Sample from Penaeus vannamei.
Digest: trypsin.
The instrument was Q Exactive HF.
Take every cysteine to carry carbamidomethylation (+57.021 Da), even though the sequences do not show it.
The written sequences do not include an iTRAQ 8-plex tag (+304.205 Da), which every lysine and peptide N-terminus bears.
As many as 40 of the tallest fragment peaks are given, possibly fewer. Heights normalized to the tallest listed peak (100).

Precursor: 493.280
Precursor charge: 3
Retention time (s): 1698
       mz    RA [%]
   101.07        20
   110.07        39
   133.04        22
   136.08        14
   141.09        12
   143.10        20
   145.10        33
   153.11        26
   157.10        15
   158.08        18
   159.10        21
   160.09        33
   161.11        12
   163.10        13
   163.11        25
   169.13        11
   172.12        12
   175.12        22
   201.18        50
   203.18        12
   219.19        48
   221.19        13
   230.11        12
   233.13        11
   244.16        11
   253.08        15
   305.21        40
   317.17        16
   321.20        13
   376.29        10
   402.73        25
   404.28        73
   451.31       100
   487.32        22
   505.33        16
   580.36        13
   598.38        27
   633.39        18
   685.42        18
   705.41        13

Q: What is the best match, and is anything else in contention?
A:
1) VTQCSFK | 0.99

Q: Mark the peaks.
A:
  101.07 imm. Q
  133.04 imm. C(cam)
  305.21 intact tag
  376.29 a1
  404.28 b1
  451.31 y1
  487.32 b2-H2O
  505.33 b2
  598.38 y2
  633.39 b3
  685.42 y3

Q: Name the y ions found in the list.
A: y1, y2 and y3.

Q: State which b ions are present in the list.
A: b1, b2 and b3.

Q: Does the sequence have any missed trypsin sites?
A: It has none.